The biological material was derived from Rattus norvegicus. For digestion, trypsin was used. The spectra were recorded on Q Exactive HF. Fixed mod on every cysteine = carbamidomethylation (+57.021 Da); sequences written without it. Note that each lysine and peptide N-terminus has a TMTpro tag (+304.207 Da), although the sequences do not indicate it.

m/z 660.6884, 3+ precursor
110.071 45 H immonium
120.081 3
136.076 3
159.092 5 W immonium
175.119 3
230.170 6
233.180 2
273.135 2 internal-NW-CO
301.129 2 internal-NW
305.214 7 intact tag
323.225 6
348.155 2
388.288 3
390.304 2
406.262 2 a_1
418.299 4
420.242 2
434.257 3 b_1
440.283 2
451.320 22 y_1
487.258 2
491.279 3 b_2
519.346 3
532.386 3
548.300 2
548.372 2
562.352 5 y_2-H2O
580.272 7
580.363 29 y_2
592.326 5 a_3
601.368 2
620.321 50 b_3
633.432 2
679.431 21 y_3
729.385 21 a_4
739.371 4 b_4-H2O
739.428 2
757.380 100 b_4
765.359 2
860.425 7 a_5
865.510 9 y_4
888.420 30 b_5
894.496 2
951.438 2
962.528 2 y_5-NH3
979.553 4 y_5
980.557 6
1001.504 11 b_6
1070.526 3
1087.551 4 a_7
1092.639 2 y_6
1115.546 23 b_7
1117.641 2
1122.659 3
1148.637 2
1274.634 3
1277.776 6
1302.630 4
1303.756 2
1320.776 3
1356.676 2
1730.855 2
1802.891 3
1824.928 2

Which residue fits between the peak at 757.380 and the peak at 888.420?
For a gap of 131.040, the match is methionine (M), with residue mass 131.040.

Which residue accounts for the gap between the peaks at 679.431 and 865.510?
gap=186.079; residue=tryptophan (W); residue mass=186.079

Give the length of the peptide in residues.
It has 11 residues.

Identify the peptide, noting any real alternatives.
EGEHMINWVEK, probability 99%

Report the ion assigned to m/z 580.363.
The m/z 580.363 peak is y_2, meaning the last 2 residues (EK), charge 1+.

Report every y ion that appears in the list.
y1, y2, y3, y4, y5 and y6.

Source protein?
ATP synthase peripheral stalk subunit b, mitochondrial (Atp5pb, P19511), residues 211 to 221 (shared; other genes: 1).

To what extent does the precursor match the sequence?
The calculated m/z comes out at 660.6883, for an error of +0.1 ppm.